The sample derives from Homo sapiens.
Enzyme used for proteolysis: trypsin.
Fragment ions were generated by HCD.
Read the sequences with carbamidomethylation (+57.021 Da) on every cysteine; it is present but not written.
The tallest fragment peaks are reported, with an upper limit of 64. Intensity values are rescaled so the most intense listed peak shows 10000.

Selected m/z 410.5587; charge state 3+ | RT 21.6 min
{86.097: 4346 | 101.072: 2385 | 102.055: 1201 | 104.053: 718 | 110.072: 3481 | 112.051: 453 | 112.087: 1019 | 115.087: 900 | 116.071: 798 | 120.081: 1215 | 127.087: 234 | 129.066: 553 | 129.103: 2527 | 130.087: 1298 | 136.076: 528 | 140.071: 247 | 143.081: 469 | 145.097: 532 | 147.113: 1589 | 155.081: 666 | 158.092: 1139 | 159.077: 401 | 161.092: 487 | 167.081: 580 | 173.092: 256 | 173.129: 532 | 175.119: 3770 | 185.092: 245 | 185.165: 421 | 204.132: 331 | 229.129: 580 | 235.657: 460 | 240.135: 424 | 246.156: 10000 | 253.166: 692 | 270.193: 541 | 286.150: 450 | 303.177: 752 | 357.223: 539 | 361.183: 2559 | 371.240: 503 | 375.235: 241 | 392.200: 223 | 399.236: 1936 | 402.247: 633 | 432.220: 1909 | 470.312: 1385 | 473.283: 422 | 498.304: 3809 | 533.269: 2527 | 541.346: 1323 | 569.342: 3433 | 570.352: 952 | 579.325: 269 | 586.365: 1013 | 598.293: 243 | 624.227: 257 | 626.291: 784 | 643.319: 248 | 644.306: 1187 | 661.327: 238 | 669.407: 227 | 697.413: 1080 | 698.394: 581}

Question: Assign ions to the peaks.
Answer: immonium L/I = 86.097; immonium Q = 101.072; immonium E = 102.055; immonium R-NH3 = 112.087; b2-NH3++ = 127.087; internal TA-CO = 145.097; internal TA-H2O = 155.081; y1-NH3 = 158.092; internal TA = 173.092; y1 = 175.119; y2-NH3 = 229.129; y2 = 246.156; b2-NH3 = 253.166; b2 = 270.193; internal RE = 286.150; y3 = 361.183; a3 = 371.240; b3 = 399.236; y4 = 432.220; a4 = 470.312; b4 = 498.304; y5 = 533.269; a5 = 541.346; b5 = 569.342; y6-H2O = 643.319; y6-NH3 = 644.306; y6 = 661.327

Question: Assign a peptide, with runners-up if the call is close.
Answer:
1. IREVAQTADAR, 99%